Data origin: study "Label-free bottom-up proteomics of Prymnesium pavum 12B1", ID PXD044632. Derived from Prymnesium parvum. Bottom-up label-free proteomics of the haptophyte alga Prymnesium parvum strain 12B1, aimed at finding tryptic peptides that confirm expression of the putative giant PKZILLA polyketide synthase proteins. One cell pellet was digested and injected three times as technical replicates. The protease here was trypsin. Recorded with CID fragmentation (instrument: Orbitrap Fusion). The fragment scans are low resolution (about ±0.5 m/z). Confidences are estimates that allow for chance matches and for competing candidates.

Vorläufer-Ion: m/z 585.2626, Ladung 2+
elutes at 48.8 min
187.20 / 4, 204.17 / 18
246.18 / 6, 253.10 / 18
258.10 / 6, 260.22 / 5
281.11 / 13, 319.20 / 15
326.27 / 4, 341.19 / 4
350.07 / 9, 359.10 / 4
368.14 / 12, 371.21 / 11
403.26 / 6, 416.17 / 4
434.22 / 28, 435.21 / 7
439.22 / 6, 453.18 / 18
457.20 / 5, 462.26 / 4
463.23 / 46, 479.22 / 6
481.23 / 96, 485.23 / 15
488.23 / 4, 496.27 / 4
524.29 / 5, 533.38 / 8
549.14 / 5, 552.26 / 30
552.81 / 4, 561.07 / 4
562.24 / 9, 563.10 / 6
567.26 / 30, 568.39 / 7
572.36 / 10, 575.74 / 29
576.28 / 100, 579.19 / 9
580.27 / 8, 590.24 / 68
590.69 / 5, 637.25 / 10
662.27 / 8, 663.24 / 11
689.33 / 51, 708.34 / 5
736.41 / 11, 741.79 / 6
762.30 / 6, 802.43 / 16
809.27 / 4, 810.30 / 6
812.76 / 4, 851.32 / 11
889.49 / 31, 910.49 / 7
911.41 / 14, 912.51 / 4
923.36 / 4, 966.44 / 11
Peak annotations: 204.17 y2 +GK | 319.20 y3 +D | 434.22 y4 +D | 533.38 y5 +V | 590.24 y6 +G | 689.33 y7 +V | 802.43 y8 +L | 889.49 y9 +S | 281.11 b2 +C[Pyro-carbamidomethyl]H | 368.14 b3 +S | 481.23 b4 +L | 580.27 b5 +V | 637.25 b6 +G | 736.41 b7 +V | 851.32 b8 +D | 966.44 b9 +D | 187.20 y2-NH3 | 416.17 y4-H2O | 572.36 y6-H2O | 350.07 b3-H2O | 463.23 b4-H2O | 562.24 b5-H2O | 253.10 a2 | 453.18 a4 | 552.26 a5 | 708.34 a7 | 576.28 precursor-H2O++ | 435.21 y4 isotope
Shortlist:
* C[Pyro-carbamidomethyl]HSLVGVDDGK - 75%
* another sequence or form - 25%
Neutral mass: 1168.511 Da